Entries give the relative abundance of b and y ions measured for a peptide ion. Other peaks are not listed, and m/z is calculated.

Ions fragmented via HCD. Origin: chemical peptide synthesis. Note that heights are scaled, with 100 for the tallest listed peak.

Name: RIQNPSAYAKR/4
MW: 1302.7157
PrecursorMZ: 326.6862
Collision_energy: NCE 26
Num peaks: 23
175.1190 11 y1
187.6292 2 y3 2+
199.6292 4 b3 2+
256.6506 1 b4 2+
264.8169 44 y7 3+
269.1608 8 y4 2+
270.1924 58 b2
303.2139 9 y2
304.6794 10 y5 2+
305.1770 2 b5 2+
348.1954 28 y6 2+
348.6930 10 b6 2+
374.2510 14 y3
396.7218 100 y7 2+
398.2510 58 b3
453.7432 4 y8 2+
512.2939 23 b4
537.3143 21 y4
608.3515 20 y5
609.3467 7 b5
695.3835 45 y6
696.3787 15 b6
792.4363 5 y7

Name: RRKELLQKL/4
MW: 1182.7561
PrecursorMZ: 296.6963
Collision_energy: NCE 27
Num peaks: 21
132.1019 7 y1
157.1084 3 b2 2+
190.7872 3 b4 3+
221.1559 32 b3 2+
228.4819 5 b5 3+
251.1734 12 y4 2+
260.1969 28 y2
266.1766 2 b6 3+
285.6772 100 b4 2+
308.8628 2 b7 3+
313.2095 4 b2
342.2192 48 b5 2+
343.2256 3 y8 3+
372.2367 11 y6 2+
388.2554 15 y3
398.7612 26 b6 2+
441.3045 1 b3
462.7905 19 b7 2+
501.3395 5 y4
570.3470 3 b4
683.4311 3 b5

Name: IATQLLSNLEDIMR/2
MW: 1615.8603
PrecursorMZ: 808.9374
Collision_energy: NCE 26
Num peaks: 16
175.1190 29 y1
185.1284 16 b2
306.1594 14 y2
414.2347 45 b4
419.2435 12 y3
527.3188 57 b5
534.2704 19 y4
640.4028 20 b6
663.3130 25 y5
716.8768 24 y12 2+
776.3971 26 y6
890.4400 27 y7
977.4720 100 y8
1090.5562 88 y9
1203.6401 42 y10
1331.6987 9 y11

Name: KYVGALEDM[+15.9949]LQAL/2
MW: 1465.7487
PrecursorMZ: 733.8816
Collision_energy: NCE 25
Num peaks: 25
132.1019 13 y1
203.1390 44 y2
292.1656 6 b2
331.1976 19 y3
391.2340 21 b3
444.2816 4 y4
448.2554 3 b4
512.2444 29 b9 2+
519.2925 32 b5
568.7864 22 b10 2+
591.3171 2 y5
632.3766 27 b6
632.8157 70 b11 2+
668.3343 100 b12 2+
706.3440 4 y6
761.4192 19 b7
835.3866 5 y7
876.4462 9 b8
948.4706 6 y8
1023.4816 31 b9
1076.5293 6 y10
1136.5657 43 b10
1175.5977 2 y11
1264.6241 28 b11
1335.6613 4 b12

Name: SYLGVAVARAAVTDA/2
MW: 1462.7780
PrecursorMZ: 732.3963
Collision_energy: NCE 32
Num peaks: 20
205.0819 18 y2
251.1026 73 b2
306.1296 19 y3
364.1867 12 b3
405.1980 4 y4
421.2082 31 b4
520.2766 9 b5
591.3137 6 b6
703.3734 12 y7
774.4105 33 y8
873.4789 45 y9
917.5203 6 b9
944.5160 100 y10
988.5574 7 b10
1043.5844 22 y11
1059.5946 25 b11
1100.6058 79 y12
1158.6630 28 b12
1213.6899 21 y13
1259.7107 5 b13

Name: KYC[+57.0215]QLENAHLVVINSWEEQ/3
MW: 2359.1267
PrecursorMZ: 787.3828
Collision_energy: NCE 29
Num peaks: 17
147.0764 100 y1
276.1190 14 y2
572.7639 20 b9 2+
629.3058 31 b10 2+
678.8401 50 b11 2+
728.3743 56 b12 2+
769.8835 4 y13 2+
784.9163 29 b13 2+
841.9378 28 b14 2+
885.4538 39 b15 2+
978.4935 16 b16 2+
1034.9915 8 y17 2+
1043.0148 18 b17 2+
1107.5360 8 b18 2+
1257.6045 7 b10
1356.6729 7 b11
1455.7413 5 b12

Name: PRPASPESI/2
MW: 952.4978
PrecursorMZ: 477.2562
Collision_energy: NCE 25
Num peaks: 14
132.1019 24 y1
219.1339 74 y2
254.1611 23 b2
303.6715 7 b6 2+
368.1928 31 b7 2+
411.7089 55 b8 2+
422.2510 6 b4
445.2293 22 y4
509.2831 48 b5
532.2613 3 y5
700.3512 11 y7
735.3784 100 b7
822.4105 29 b8
856.4523 1 y8

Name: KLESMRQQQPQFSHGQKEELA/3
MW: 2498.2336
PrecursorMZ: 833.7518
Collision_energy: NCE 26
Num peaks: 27
203.1390 18 y2
242.1863 12 b2
332.1816 8 y3
371.2289 13 b3
456.2327 12 y8 2+
565.2928 100 b9 2+
589.3192 14 y5
677.8484 36 b11 2+
685.8386 40 y12 2+
751.3826 26 b12 2+
774.3992 27 y7
794.8987 28 b13 2+
863.4281 36 b14 2+
891.9388 13 b15 2+
911.4581 18 y8
955.9681 46 b16 2+
955.9770 46 y16 2+
998.4902 16 y9
1001.5197 10 b8
1020.0156 24 b17 2+
1065.0133 30 y18 2+
1084.5369 19 b18 2+
1129.5345 77 y19 2+
1145.5586 14 y10
1149.0582 28 b19 2+
1186.0765 44 y20 2+
1370.6699 15 y12

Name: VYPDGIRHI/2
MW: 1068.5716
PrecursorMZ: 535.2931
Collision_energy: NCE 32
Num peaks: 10
132.1019 3 y1
263.1390 10 b2
269.1608 3 y2
298.1874 6 y5 2+
404.2272 100 y7 2+
425.2619 4 y3
485.7589 12 y8 2+
595.3674 39 y5
710.3944 35 y6
807.4471 98 y7

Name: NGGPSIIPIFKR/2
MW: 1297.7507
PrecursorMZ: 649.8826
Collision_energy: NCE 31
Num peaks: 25
172.0717 18 b2
175.1190 8 y1
229.0931 10 b3
303.2139 2 y2
326.1459 2 b4
387.2552 1 y6 2+
413.1779 2 b5
443.7973 1 y7 2+
450.2823 6 y3
487.3133 1 y8 2+
526.2620 3 b6
535.8397 28 y9 2+
563.3664 2 y4
564.3504 13 y10 2+
592.8611 8 y11 2+
639.3461 2 b7
660.4191 100 y5
736.3988 1 b8
773.5032 48 y6
849.4828 1 b9
886.5873 12 y7
973.6193 10 y8
1070.6721 21 y9
1127.6935 3 y10
1184.7150 1 y11

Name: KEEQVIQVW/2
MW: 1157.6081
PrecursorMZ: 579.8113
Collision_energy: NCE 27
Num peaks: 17
205.0972 100 y1
258.1448 1 b2
304.1656 52 y2
307.6609 2 b5 2+
364.2029 18 b6 2+
387.1874 3 b3
428.2322 20 b7 2+
432.2242 8 y3
477.7664 6 b8 2+
515.2460 6 b4
545.3082 3 y4
614.3144 46 b5
644.3766 1 y5
727.3985 51 b6
772.4352 1 y6
855.4570 95 b7
954.5255 98 b8

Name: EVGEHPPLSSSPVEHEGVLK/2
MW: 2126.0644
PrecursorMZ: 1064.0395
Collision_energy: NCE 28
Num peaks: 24
416.2867 19 y4
545.3293 9 y5
552.2413 100 b5
649.2940 14 b6
682.3882 16 y6
788.4225 81 y15 2+
811.4308 4 y7
856.3997 9 b16 2+
856.9520 39 y16 2+
859.4308 8 b8
884.9105 26 b17 2+
934.4447 66 b18 2+
949.9839 14 y18 2+
990.9867 62 b19 2+
999.5182 16 y19 2+
1007.5520 9 y9
1033.4949 2 b10
1094.5841 10 y10
1181.6161 7 y11
1268.6481 9 y12
1316.6481 9 b13
1445.6907 10 b14
1478.7849 14 y14
1575.8376 52 y15

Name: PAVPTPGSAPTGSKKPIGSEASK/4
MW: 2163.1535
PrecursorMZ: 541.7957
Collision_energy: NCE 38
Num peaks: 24
147.1128 28 y1
169.0972 100 b2
234.1448 16 y2
268.1656 69 b3
305.1819 13 y3
365.2183 9 b4
394.7111 12 y8 2+
434.2245 8 y4
462.9244 23 y14 3+
466.2660 37 b5
521.2566 7 y5
566.9722 25 y18 3+
578.2780 28 y6
594.8328 15 y12 2+
620.3402 12 b7
645.3566 29 y13 2+
691.3621 8 y7
693.8830 86 y14 2+
707.3723 11 b8
772.9175 10 y16 2+
788.4149 70 y8
801.4283 30 y17 2+
849.9547 26 y18 2+
916.5098 16 y9

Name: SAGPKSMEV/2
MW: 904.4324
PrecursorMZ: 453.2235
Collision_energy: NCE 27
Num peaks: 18
118.0863 60 y1
159.0764 34 b2
216.0979 7 b3
247.1288 4 y2
313.1506 1 b4
330.1627 1 b7 2+
345.6782 3 y6 2+
374.1889 3 y7 2+
394.6840 5 b8 2+
409.7075 1 y8 2+
441.2456 4 b5
528.2776 9 b6
593.2963 2 y5
659.3181 50 b7
690.3491 11 y6
747.3705 45 y7
788.3607 100 b8
818.4077 3 y8